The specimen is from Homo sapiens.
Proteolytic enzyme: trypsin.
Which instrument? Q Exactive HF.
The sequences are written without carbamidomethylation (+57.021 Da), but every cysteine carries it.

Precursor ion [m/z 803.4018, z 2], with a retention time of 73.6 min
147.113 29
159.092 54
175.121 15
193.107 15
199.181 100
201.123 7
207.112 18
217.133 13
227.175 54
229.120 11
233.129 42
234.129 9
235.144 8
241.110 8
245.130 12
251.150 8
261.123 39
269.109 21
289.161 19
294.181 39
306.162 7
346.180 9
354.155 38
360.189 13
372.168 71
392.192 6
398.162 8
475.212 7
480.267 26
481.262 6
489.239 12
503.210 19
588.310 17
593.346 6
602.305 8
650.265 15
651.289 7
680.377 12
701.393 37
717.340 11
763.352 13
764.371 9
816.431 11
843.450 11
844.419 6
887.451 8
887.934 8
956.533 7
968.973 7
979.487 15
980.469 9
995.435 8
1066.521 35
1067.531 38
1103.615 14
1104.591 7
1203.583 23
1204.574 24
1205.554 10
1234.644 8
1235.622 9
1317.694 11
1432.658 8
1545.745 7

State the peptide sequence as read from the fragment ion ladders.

The 2+ precursor at m/z 803.4018 corresponds to a neutral mass of 1604.789 Da.

y series | from C-terminus | start H2O + H+ (19.018):
y1 147.113: +128.095 = K
y2 294.181: +147.068 = F
y3 480.267: +186.086 = W
y4 593.346: +113.079 = L/I
y5 680.377: +87.031 = S
y6 843.450: +163.073 = Y
y7 956.533: +113.083 = L/I
y9 1234.644: +278.111 = a gap that could be F + M
Remainder from the last y ion to MH+: 371.15 = a gap, left open

b series, reading in from the N-terminus, initial value a proton (1.007):
b 372.168: +371.161 = a gap, left open
b 503.210: +131.042 = M
b 650.265: +147.055 = F
b 763.352: +113.087 = L/I

Reading, N- to C-terminus: <371.161>MFLYSLWFK (unresolved stretches are given as masses). I and L are not distinguished.

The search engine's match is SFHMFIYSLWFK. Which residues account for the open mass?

Gap 371.161 -> SFH (371.159)
Total: 1604.785 Da calculated, 1604.789 Da from the precursor.

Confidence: very strong
Fragment assignments: y1 = 147.113 | immonium W = 159.092 | a2 = 207.112 | y2 = 294.181 | b3-H2O = 354.155 | b3 = 372.168 | a4 = 475.212 | y3 = 480.267 | b4 = 503.210 | y4 = 593.346 | b5 = 650.265 | y5 = 680.377 | b6 = 763.352 | y6 = 843.450 | y7 = 956.533 | b8-H2O = 995.435 | y9 = 1234.644
Probably mixed in: LIFPYVELDLHSYDLGIENR (3+, m/z 802.75): y1 = 175.121 | b2 = 227.175 | y2 = 289.161 | y5 = 588.310 | y6 = 701.393 | y8 = 979.487 | y9 = 1066.521 | y10 = 1203.583